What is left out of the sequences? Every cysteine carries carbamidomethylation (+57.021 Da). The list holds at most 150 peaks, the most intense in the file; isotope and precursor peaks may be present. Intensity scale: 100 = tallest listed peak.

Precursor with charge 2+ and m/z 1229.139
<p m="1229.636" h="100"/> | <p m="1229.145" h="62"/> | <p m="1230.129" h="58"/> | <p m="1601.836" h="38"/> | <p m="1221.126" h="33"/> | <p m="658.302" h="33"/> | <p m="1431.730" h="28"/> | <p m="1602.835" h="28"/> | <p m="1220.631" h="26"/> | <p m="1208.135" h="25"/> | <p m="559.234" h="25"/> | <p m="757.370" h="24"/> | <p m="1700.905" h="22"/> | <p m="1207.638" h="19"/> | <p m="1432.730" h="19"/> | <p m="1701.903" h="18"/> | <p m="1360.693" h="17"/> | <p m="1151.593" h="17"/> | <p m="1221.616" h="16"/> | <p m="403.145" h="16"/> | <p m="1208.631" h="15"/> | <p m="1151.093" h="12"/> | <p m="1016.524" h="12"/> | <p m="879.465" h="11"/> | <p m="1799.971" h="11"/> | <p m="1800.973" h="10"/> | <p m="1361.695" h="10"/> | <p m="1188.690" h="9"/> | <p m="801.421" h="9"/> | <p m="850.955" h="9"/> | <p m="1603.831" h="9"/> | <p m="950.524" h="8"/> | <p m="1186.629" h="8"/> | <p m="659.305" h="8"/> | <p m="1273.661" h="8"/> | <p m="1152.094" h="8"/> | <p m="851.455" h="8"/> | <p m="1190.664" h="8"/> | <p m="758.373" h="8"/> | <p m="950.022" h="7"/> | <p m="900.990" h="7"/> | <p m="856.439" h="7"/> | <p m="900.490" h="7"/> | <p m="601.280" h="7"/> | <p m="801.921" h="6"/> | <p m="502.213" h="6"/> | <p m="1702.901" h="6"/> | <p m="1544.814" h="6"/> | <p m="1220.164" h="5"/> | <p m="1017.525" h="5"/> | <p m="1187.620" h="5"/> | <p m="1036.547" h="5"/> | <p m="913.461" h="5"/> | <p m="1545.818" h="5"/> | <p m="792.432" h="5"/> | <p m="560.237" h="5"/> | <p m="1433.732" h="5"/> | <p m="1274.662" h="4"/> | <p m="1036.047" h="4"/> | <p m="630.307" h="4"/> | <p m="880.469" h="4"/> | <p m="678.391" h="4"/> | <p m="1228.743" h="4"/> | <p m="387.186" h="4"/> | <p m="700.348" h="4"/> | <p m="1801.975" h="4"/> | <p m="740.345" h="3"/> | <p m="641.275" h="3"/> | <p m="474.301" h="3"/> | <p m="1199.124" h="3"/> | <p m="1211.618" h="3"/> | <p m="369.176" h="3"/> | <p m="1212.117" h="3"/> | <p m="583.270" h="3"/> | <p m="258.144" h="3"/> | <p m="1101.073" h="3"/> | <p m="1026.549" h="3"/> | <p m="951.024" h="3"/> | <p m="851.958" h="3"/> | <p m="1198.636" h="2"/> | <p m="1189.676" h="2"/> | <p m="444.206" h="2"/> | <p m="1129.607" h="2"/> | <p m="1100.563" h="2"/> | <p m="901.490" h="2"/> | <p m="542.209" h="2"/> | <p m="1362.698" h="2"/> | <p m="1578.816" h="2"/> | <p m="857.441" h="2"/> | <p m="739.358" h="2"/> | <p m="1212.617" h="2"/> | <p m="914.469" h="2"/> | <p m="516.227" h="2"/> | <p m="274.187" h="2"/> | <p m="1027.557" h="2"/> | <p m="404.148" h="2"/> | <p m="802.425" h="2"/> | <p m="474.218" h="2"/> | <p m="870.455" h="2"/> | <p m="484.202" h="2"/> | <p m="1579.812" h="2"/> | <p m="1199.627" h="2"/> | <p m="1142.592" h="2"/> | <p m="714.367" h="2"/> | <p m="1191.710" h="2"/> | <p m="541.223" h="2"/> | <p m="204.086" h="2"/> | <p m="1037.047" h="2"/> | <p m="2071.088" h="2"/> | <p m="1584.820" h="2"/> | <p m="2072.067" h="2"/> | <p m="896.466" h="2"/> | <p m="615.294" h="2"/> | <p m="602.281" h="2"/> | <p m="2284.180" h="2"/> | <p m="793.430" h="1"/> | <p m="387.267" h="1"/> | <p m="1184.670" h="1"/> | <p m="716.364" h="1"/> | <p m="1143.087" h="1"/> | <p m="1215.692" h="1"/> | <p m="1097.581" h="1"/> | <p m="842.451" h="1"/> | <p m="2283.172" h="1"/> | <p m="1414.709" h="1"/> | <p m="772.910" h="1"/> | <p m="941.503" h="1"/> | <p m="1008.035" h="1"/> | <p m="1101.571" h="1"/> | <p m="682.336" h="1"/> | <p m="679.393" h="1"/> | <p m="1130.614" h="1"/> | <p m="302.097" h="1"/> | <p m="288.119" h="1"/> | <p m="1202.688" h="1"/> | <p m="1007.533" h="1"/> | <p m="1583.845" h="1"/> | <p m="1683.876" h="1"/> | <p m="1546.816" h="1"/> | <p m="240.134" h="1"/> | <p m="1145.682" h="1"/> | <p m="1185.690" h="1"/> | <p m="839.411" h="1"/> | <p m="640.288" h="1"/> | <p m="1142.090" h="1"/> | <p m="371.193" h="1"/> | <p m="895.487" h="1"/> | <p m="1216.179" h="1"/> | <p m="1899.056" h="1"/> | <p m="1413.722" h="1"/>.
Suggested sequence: [+43.0058]-ITEGDVVVGIASSGLHSNGFSLVR
Probability correct: 99%
Other contenders: none found
Modifications: carbamylation on the N-terminus
Formula: C106H173N31O36
Intensity explained: 83%
Source protein: Trifunctional purine biosynthetic protein adenosine-3 (GART, P22102)
Location: 605-628
Neutral mass: 2456.263 Da
Identified fragments: 1229.636 -> p^2+i | 1229.145 -> p^2 | 1230.129 -> p^2+2i | 1601.836 -> y16 | 1221.126 -> p-NH3^2+i | 658.302 -> b6 | 1431.730 -> y14 | 1602.835 -> y16+i | 1220.631 -> p-NH3^2 | 559.234 -> b5 | 757.370 -> b7 | 1700.905 -> y17 | 1432.730 -> y14+i | 1701.903 -> y17+i | 1360.693 -> y13 | 1151.593 -> y23^2+i | 403.145 -> internal TEGD | 1151.093 -> y23^2 | 1016.524 -> y9 | 879.465 -> y8 | 1799.971 -> y18 | 1800.973 -> y18+i | 1361.695 -> y13+i | 801.421 -> y16^2 | 850.955 -> y17^2 | 1603.831 -> y16+2i | 950.524 -> y19^2+i | 1186.629 -> y11 | 659.305 -> b6+i | 1273.661 -> y12 | 1152.094 -> y23^2+2i | 851.455 -> y17^2+i | 758.373 -> b7+i | 950.022 -> y19^2 | 900.990 -> y18^2+i | 856.439 -> b8 | 900.490 -> y18^2 | 801.921 -> y16^2+i | 1702.901 -> y17+2i | 1544.814 -> y15 | 1017.525 -> y9+i | 1036.547 -> y21^2+i | 913.461 -> b9 | 1545.818 -> y15+i | 792.432 -> y7 | 560.237 -> b5+i | 1433.732 -> y14+2i | 1274.662 -> y12+i | 1036.047 -> y21^2 | 630.307 -> a6 | 880.469 -> y8+i | 678.391 -> y6 | 387.186 -> b3 | 1801.975 -> y18+2i | 474.301 -> y4 | 369.176 -> b3-H2O | 258.144 -> b2 | 1101.073 -> y22^2+i | 1026.549 -> b10 | 951.024 -> y19^2+2i | 851.958 -> y17^2+2i | 444.206 -> b4 | 1129.607 -> y10 | 1100.563 -> y22^2 | 901.490 -> y18^2+2i | 1362.698 -> y13+2i | 1578.816 -> b16 | 857.441 -> b8+i | 739.358 -> b7-H2O | 914.469 -> b9+i | 274.187 -> y2 | 1027.557 -> b10+i | 404.148 -> internal TEGD+i | 802.425 -> y16^2+2i | 1579.812 -> b16+i | 1142.592 -> b23^2+i | 541.223 -> b5-H2O | 1037.047 -> y21^2+2i | 2071.088 -> y21 | 1584.820 -> y16-NH3 | 2284.180 -> b23+i | 793.430 -> y7+i | 387.267 -> y3 | 716.364 -> y14^2 | 1143.087 -> b23^2+2i | 1097.581 -> b11 | 2283.172 -> b23 | 1414.709 -> y14-NH3 | 772.910 -> y15^2 | 941.503 -> y19-NH3^2 | 1008.035 -> y20^2+i | 1101.571 -> y22^2+2i | 679.393 -> y6+i | 1130.614 -> y10+i | 302.097 -> internal EGD | 288.119 -> internal TEG | 1007.533 -> y20^2 | 1683.876 -> y17-NH3 | 1546.816 -> y15+2i | 240.134 -> b2-H2O | 640.288 -> b6-H2O | 1142.090 -> b23^2 | 371.193 -> internal GDVV | 1899.056 -> y19 | 1413.722 -> y14-H2O

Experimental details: Sample organism: Homo sapiens. The sample: strain: BT-474; material: cultured breast cancer cells; extract: full proteome, hydrophilic strong anion exchange fractionation; fraction: 8. Proteolytic enzyme: trypsin. Precursor fragmentation: HCD.